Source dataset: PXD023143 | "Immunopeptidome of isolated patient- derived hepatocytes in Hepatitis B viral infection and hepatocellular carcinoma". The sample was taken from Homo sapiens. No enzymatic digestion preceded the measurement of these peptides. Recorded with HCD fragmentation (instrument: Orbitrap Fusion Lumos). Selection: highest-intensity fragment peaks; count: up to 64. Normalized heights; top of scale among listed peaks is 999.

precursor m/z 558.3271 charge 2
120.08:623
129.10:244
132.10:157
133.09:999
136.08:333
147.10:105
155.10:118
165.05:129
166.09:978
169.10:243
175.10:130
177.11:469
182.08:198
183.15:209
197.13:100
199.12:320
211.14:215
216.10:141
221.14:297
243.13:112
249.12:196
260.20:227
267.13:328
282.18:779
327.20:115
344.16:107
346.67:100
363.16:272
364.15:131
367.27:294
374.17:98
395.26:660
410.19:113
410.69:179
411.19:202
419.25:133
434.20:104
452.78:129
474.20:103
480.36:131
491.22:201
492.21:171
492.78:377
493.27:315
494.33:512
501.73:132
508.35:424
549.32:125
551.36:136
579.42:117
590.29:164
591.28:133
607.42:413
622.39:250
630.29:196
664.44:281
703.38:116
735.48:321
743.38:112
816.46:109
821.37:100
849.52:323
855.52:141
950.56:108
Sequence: LPALLVGANTF
How sure: 0.99
Not ruled out: nothing close
PTMs: none | Formula: C53H86N12O14 | Order taken from the database: L1-P2
Peak identities:
120.08:623 (immonium F)
129.10:244 (unknown)
132.10:157 (unknown)
133.09:999 (unknown)
136.08:333 (unknown)
147.10:105 (unknown)
155.10:118 (unknown)
165.05:129 (unknown)
166.09:978 (y1)
169.10:243 (internal PA)
175.10:130 (unknown)
177.11:469 (unknown)
182.08:198 (unknown)
183.15:209 (a2)
197.13:100 (unknown)
199.12:320 (unknown)
211.14:215 (b2)
216.10:141 (internal NT)
221.14:297 (unknown)
243.13:112 (unknown)
249.12:196 (y2-H2O)
260.20:227 (unknown)
267.13:328 (y2)
282.18:779 (b3)
327.20:115 (unknown)
344.16:107 (internal GANT)
346.67:100 (unknown)
363.16:272 (y3-H2O)
364.15:131 (y3-NH3)
367.27:294 (a4)
374.17:98 (unknown)
395.26:660 (b4)
410.19:113 (unknown)
410.69:179 (unknown)
411.19:202 (unknown)
419.25:133 (unknown)
434.20:104 (y4-H2O)
452.78:129 (unknown)
474.20:103 (unknown)
480.36:131 (a5)
491.22:201 (y5-H2O)
492.21:171 (y5-NH3)
492.78:377 (unknown)
493.27:315 (unknown)
494.33:512 (internal PALLV)
501.73:132 (unknown)
508.35:424 (b5)
549.32:125 (precursor-H2O²⁺)
551.36:136 (internal PALLVG)
579.42:117 (a6)
590.29:164 (y6-H2O)
591.28:133 (unknown)
607.42:413 (b6)
622.39:250 (unknown)
630.29:196 (unknown)
664.44:281 (b7)
703.38:116 (y7-H2O)
735.48:321 (b8)
743.38:112 (unknown)
816.46:109 (y8-H2O)
821.37:100 (unknown)
849.52:323 (b9)
855.52:141 (unknown)
950.56:108 (b10)